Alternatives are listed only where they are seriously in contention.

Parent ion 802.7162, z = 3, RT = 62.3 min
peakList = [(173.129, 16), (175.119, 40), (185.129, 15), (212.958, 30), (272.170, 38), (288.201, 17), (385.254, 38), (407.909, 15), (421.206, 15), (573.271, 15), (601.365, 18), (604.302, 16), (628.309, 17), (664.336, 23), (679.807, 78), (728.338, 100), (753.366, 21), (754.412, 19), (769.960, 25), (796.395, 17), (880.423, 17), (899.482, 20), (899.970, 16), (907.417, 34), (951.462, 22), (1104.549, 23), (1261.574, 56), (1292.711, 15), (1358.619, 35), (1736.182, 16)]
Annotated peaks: [(175.119, "y1 +R"), (272.170, "y2 +P"), (385.254, "y3 +I"), (907.417, "y7"), (1261.574, "y10 +PEQ"), (1358.619, "y11 +P"), (679.807, "y11++"), (728.338, "y12++ +P"), (604.302, "b6"), (880.423, "b8 +FE"), (951.462, "b9 +A"), (421.206, "int. PPPE")]
Best candidate: VGQGYVFEAPPPEQDEYDIPR - 0.90
Molecular formula: C109H156N26O36
Intensity explained: 59%
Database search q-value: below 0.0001
Protein: Breast cancer anti-estrogen resistance protein 1 (BCAR1, Q29RQ6)
Species: Bos taurus
Precursor neutral mass: 2405.127 Da

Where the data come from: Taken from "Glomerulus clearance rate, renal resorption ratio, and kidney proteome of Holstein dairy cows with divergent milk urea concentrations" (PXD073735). Species: Bos taurus. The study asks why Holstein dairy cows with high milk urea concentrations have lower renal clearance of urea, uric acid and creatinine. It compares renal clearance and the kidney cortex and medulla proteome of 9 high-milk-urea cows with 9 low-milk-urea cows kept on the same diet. Sample conditions: strain: German Holstein; material: kidney cortex and medulla; medium: total mixed ration, 15% crude protein. Enzymatic digestion was performed using trypsin. The spectra were recorded on Q Exactive HF.